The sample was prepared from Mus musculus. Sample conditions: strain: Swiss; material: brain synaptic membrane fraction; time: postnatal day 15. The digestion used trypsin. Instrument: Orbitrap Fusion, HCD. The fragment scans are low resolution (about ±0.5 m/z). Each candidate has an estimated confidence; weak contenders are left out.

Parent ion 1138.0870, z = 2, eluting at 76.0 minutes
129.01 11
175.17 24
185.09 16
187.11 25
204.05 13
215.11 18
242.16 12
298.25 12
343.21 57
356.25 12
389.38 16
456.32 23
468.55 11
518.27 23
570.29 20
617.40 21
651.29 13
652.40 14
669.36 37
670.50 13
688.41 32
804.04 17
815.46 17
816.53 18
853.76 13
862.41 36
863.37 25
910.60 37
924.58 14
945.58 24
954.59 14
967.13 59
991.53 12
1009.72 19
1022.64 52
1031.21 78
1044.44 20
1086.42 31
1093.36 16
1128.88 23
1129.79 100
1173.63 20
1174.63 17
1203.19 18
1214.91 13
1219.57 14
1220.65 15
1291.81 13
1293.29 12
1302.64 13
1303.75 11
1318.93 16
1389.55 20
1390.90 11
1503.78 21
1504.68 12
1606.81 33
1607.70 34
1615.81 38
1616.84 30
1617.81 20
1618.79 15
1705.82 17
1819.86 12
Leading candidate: TIQLNVCNSEEVEKAVETIR
Conf.: 99%
Modifications: none | Monoisotopic mass: 2274.1526 Da | Precursor error: +3.0 ppm | Intensity explained: 51% | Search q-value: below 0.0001 | From protein: D-beta-hydroxybutyrate dehydrogenase, mitochondrial (Bdh1, Q80XN0) | Measured neutral mass: 2274.159 Da
Explained peaks:
| m/z | ion |
|---|---|
| 175.17 | y1 |
| 187.11 | a2 |
| 215.11 | b2 |
| 343.21 | b3 |
| 389.38 | y3 |
| 456.32 | b4 |
| 518.27 | y4 |
| 570.29 | b5 |
| 617.40 | y5 |
| 652.40 | b6-NH3 |
| 669.36 | b6 |
| 670.50 | b6 isotope |
| 688.41 | y6 |
| 804.04 | y14(2+) |
| 816.53 | y7 |
| 853.76 | y15(2+) |
| 910.60 | y16(2+) |
| 945.58 | y8 |
| 967.13 | y17(2+) |
| 1031.21 | y18(2+) |
| 1173.63 | y10 |
| 1174.63 | y10 isotope |
| 1302.64 | y11 |
| 1303.75 | y11 isotope |
| 1503.78 | y13 |
| 1504.68 | y13 isotope |
| 1606.81 | y14 |
| 1607.70 | y14 isotope |
| 1705.82 | y15 |
| 1819.86 | y16 |